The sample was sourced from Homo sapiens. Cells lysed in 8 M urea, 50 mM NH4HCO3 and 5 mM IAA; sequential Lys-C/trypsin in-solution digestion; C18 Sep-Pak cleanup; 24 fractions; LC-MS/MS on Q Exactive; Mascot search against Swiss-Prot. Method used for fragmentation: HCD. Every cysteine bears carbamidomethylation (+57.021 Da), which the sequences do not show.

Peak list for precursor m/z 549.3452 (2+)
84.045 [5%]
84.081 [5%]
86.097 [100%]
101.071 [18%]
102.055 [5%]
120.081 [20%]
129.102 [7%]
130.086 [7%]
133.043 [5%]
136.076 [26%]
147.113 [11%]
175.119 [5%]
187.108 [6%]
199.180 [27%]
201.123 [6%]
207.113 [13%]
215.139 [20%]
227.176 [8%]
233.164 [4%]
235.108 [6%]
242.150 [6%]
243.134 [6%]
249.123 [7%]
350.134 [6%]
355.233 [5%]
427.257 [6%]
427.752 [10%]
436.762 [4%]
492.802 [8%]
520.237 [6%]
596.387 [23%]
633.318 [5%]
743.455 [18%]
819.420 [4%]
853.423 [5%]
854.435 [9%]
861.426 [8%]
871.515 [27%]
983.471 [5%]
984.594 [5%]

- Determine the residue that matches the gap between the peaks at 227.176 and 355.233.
  A gap of 128.057 fits glutamine (Q), residue mass 128.059.

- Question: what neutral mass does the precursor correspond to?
  1096.676 Da, found by subtracting 1.00728 from the m/z and multiplying the difference by 2.

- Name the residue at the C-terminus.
  K, lysine.

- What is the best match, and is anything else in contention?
  ILQFPRPVK
How sure: very strong, 99%

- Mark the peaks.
  y1 at 147.113, y5 at 596.387, y6 at 743.455, y7 at 871.515, y8 at 984.594, y8(2+) at 492.802, b2 at 227.176, b3 at 355.233, y1-H2O at 129.102, y1-NH3 at 130.086, y7-NH3(2+) at 427.752, a2 at 199.180, internal-LQ at 242.150, imm. Q-NH3 at 84.045, imm. K-NH3 at 84.081, imm. L/I at 86.097, imm. Q at 101.071, imm. F at 120.081
Likely interfering peptide: YADLLEESR, 2+, precursor 548.27. Ions: y1 at 175.119, b2 at 235.108, b3 at 350.134, y4 at 520.237, y5 at 633.318, y7 at 861.426